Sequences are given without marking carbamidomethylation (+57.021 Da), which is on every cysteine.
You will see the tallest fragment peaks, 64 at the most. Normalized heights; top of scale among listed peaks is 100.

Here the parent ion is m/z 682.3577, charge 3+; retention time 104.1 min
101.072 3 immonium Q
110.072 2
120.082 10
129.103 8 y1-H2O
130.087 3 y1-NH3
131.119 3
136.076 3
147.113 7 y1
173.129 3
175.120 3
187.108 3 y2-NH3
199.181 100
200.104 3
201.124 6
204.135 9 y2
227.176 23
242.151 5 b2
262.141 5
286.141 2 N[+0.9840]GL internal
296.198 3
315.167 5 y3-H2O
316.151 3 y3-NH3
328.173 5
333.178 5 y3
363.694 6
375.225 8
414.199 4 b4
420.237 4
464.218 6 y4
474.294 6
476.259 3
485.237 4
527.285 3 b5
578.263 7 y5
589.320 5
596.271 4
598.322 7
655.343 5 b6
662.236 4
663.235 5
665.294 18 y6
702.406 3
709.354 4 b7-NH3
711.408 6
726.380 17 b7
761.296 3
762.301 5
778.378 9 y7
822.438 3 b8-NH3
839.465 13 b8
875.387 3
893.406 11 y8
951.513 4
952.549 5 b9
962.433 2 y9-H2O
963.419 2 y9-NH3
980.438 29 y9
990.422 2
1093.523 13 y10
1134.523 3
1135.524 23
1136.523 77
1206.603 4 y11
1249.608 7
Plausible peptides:
1. LQN[+0.9840]GLQALLISDLSNMEGK (secure, 98%)
Modifications: deamidation on N3
Calculated mass: 2044.0511 Da
Error: +0.1 ppm
Share of listed intensity explained: 37%
Bonds covered: 16 of 18
Protein match: Nardilysin (NRDC, O43847)
Protein's organism: Homo sapiens

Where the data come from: The sample was sourced from Homo sapiens. Sample conditions: material: bladder tissue; method: LC-MS/MS, Q Exactive HF. Digestion was done with trypsin. Fragmentation | HCD.